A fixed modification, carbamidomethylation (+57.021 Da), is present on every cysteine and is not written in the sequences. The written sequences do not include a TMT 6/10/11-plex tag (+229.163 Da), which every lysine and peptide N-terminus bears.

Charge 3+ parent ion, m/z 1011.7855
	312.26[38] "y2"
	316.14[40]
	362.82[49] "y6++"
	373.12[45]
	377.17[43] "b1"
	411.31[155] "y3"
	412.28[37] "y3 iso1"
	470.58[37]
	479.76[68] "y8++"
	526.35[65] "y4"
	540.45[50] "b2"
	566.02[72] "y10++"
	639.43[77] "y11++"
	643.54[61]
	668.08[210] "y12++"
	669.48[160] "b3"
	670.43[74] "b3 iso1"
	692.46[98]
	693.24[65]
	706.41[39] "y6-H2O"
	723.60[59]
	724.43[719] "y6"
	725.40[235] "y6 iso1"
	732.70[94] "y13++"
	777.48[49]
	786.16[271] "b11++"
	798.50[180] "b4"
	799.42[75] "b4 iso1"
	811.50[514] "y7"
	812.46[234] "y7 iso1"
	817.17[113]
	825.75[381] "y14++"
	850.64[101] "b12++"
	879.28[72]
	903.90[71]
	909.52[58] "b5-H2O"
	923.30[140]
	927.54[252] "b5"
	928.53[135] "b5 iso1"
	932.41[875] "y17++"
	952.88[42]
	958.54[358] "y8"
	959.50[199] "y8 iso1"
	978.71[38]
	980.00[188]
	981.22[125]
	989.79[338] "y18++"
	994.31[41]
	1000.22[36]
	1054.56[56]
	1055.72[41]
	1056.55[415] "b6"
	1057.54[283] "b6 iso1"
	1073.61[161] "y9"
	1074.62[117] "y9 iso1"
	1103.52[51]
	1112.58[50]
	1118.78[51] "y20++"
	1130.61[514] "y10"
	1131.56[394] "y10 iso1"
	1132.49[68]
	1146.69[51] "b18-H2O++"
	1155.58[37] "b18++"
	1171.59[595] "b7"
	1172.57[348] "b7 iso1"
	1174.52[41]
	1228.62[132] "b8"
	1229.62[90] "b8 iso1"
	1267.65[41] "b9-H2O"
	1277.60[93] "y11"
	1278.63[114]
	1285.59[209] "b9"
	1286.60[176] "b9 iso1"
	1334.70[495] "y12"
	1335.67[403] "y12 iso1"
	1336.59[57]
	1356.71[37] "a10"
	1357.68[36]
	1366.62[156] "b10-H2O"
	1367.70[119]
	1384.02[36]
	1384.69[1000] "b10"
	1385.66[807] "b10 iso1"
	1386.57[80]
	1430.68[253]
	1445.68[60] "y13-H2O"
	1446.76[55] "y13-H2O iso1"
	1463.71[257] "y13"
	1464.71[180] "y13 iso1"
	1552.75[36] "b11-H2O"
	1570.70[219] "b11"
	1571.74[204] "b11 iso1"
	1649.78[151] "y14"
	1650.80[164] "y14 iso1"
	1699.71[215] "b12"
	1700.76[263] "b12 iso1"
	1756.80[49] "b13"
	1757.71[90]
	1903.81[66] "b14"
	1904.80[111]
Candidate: FYEEEEN[+0.9840]GGVWEGFGDFSPTDVHR
Conf.: 98%
Monoisotopic mass: 3032.3304 Da | Mass error: +1.4 ppm | Taxon: Homo sapiens | Observed mass: 3032.335 Da

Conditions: Organism: Homo sapiens. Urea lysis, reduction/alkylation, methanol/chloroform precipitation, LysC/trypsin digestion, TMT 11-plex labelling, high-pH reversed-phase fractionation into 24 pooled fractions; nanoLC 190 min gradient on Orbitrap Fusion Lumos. Digested with trypsin. Peptides were fragmented with CID and the spectra were recorded on Orbitrap Fusion Lumos. Fragment m/z values are accurate only to about 0.5.